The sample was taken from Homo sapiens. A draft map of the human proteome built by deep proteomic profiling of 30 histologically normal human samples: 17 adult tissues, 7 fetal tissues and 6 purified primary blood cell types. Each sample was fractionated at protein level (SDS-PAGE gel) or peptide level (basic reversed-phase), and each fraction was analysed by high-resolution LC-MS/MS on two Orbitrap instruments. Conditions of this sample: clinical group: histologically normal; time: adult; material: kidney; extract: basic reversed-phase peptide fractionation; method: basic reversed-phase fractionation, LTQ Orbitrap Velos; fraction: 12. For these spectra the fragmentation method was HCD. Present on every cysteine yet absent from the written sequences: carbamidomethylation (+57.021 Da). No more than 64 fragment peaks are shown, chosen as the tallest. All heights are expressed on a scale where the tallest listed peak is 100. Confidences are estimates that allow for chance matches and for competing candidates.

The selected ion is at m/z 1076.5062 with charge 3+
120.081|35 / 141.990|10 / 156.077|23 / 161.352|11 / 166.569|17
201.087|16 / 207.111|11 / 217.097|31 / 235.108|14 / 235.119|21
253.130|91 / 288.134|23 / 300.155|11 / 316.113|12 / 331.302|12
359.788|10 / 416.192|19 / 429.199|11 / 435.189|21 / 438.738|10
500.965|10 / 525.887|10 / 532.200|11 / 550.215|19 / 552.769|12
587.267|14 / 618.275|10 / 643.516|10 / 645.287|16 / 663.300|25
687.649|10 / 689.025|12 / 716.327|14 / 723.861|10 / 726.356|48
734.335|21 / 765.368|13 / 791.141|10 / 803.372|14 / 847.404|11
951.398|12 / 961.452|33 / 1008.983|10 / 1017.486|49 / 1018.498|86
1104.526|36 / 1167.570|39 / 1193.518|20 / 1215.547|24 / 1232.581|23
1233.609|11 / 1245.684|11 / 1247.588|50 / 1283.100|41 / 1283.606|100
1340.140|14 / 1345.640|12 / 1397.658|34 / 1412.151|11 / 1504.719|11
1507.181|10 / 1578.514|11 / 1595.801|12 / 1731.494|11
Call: FSAEDLACGEILTESTGTIQSPGHPNVYPH (secure)
Mods: only the fixed ones
Formula: C140H211N37O49S
Monoisotopic mass: 3226.4877 Da
Mass error: +2.8 ppm
Matched intensity: 71%
Backbone bonds with an ion: 17 of 29
Fragment matches:
| m/z | ion |
|---|---|
| 1283.606 | y24^2 M+1 |
| 253.130 | y2 |
| 1247.588 | y23^2 |
| 1017.486 | y9 |
| 726.356 | y6 |
| 1283.100 | y24^2 |
| 1167.570 | y22^2 |
| 1104.526 | y10 |
| 120.081 | imm. F |
| 1397.658 | b27-18^2 |
| 961.452 | y18^2 |
| 217.097 | b2-18 |
| 663.300 | b6 |
| 1215.547 | y11-17 |
| 156.077 | y1 |
| 288.134 | b3-18 |
| 1232.581 | y11 |
| 235.119 | y2-18 |
| 435.189 | b4 |
| 734.335 | b7 |
| 1193.518 | b11 |
| 550.215 | b5 |
| 416.192 | y3 |
| 645.287 | b6-18 |
| 201.087 | internal AE |
| 235.108 | b2 |
| 716.327 | b7-18 |
| 316.113 | internal AED |
| 951.398 | b9 |
| 552.769 | y10^2 |
| 300.155 | internal DLA |
| 532.200 | b5-18 |
| 429.199 | internal AEDL |
| 207.111 | a2 |
| 1008.983 | y19-18^2 |
| 723.861 | y13^2 |